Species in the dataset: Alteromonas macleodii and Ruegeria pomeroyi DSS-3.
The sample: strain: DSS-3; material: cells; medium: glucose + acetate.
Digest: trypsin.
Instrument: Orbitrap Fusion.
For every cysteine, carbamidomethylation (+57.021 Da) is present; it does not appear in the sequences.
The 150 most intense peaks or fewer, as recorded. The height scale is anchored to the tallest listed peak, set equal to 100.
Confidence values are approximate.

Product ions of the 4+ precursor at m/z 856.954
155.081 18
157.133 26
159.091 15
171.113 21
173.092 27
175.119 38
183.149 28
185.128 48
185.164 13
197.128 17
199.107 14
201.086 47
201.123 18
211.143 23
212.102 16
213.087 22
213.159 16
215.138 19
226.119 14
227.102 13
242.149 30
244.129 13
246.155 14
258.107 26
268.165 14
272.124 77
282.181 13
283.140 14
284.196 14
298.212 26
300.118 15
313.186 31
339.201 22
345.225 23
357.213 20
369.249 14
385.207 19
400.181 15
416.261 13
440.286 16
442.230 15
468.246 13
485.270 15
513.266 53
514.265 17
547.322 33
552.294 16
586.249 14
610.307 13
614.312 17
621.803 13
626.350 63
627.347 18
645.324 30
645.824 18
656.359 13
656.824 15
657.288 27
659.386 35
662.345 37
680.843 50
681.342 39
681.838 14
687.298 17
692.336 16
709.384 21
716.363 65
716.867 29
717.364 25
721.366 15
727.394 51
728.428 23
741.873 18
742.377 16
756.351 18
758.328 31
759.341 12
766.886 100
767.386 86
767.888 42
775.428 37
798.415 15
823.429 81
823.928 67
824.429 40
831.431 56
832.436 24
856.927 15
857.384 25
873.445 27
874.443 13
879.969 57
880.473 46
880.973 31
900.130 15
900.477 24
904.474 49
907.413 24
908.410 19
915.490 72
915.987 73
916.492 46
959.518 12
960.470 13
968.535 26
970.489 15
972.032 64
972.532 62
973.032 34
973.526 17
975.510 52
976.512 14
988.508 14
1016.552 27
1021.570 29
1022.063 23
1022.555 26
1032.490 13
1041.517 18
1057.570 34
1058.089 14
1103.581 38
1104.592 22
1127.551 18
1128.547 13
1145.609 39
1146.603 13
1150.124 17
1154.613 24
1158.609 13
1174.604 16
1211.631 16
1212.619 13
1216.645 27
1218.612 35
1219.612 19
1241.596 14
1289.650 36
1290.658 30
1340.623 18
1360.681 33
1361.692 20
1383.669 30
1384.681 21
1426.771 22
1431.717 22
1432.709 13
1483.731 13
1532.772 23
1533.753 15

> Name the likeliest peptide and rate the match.
AEALGAITPDSTGGAAVLALLTAAADSGKGDTAAAVAR (0.99)

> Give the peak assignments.
766.89 -> y17++, 767.39 -> y17++ M+1, 823.43 -> y18++, 272.12 -> b3+, 915.99 -> y20++ M+1, 915.49 -> y20++, 823.93 -> y18++ M+1, 716.36 -> y16++, 972.03 -> y21++, 626.35 -> b7+, 972.53 -> y21++ M+1, 879.97 -> y19++, 831.43 -> y9+, 513.27 -> b6+, 727.39 -> b8+, 680.84 -> y15++, 185.13 -> internal-AL, 201.09 -> b2+, 916.49 -> y20++ M+2, 880.47 -> y19++ M+1, 767.89 -> y17++ M+2, 824.43 -> y18++ M+2, 681.34 -> y15++ M+1, 1103.58 -> y12+, 175.12 -> y1+, 1289.65 -> y14+, 1218.61 -> y13+, 659.39 -> y7+, 973.03 -> y21++ M+2, 1360.68 -> y15+, 313.19 -> internal-ALGA, 880.97 -> y19++ M+2, 1383.67 -> b16+, 242.15 -> internal-ALG, 645.32 -> y14++, 1290.66 -> y14+ M+1, 716.87 -> y16++ M+1, 1021.57 -> y22++, 1016.55 -> y11+, 173.09 -> a2+, 157.13 -> internal-AL-CO, 298.21 -> internal-LAL, 258.11 -> internal-AAD, 717.36 -> y16++ M+2, 832.44 -> y9+ M+1, 1532.77 -> y17+, 345.23 -> y3+, 1022.06 -> y22++ M+1, 213.09 -> internal-PD, 1104.59 -> y12+ M+1, 1431.72 -> y16+, 1384.68 -> b16+ M+1, 709.38 -> b8-H2O+, 171.11 -> internal-LG, 357.21 -> a4+, 1361.69 -> y15+ M+1, 385.21 -> b4+, 1219.61 -> y13+ M+1, 215.14 -> internal-IT, 645.82 -> y14++ M+1, 1127.55 -> b12+, 197.13 -> internal-IT-H2O, 514.27 -> b6+ M+1, 973.53 -> y21++ M+3, 552.29 -> y12++, 213.16 -> internal-VL, 485.27 -> a6+, 300.12 -> internal-PDS, 442.23 -> b5+, 900.13 -> y30+++, 1241.60 -> b14+, 284.20 -> internal-AVL, 246.16 -> y2+, 199.11 -> internal-TP, 681.84 -> y15++ M+2, 1432.71 -> y16+ M+1, 185.16 -> internal-VL-CO, 244.13 -> a3+, 1128.55 -> b12+ M+1, 416.26 -> y4+, 959.52 -> y10+

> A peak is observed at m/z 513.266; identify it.
The signal at m/z 513.266 corresponds to b6+, namely the first 6 residues (AEALGA), charge 1+.

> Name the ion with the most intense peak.
The peak at m/z 766.886 is the ion y17++, which here means the last 17 residues (TAAADSGKGDTAAAVAR), charge 2+.